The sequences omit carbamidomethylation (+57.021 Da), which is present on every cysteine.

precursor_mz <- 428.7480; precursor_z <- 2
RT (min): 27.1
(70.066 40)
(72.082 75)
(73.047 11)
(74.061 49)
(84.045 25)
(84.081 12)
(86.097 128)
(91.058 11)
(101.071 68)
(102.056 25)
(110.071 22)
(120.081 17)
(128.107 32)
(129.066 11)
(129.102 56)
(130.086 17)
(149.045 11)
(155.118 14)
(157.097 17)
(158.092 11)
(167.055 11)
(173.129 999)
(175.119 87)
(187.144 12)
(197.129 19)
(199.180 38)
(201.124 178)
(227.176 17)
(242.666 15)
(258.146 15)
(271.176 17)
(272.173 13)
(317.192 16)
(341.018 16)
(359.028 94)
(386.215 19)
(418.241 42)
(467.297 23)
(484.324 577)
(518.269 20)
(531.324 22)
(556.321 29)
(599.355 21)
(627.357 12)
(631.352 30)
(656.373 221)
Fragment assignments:
a2: 173.129
y4: 484.324
y6: 656.373
b2: 201.124
imm(L/I): 86.097
y1: 175.119
imm(V): 72.082
int. VG-CO: 129.102
a1: 74.061
imm(P): 70.066
y4-NH3: 467.297
y5: 599.355
int. PV: 197.129
y2-NH3: 271.176
int. VG: 157.097
b3: 258.146
y4(2+): 242.666
y1-NH3: 158.092
Putative peptide: TVGDPVLR, 99%
Modifications: none; Elemental formula: C37H65N11O12; Error: +0.0 ppm; Intensity explained: 79%; Cleavages seen: 4 of 7; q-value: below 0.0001; Protein: Peptide deformylase (def, Q0RM09); Residues: 6-13; Organism: Frankia alni; Precursor neutral mass: 855.481 Da

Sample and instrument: The sample is from Frankia alni ACN14a. Conditions of this sample: strain: ACN14a. Peptides were generated by digestion with trypsin. Spectra from Q Exactive.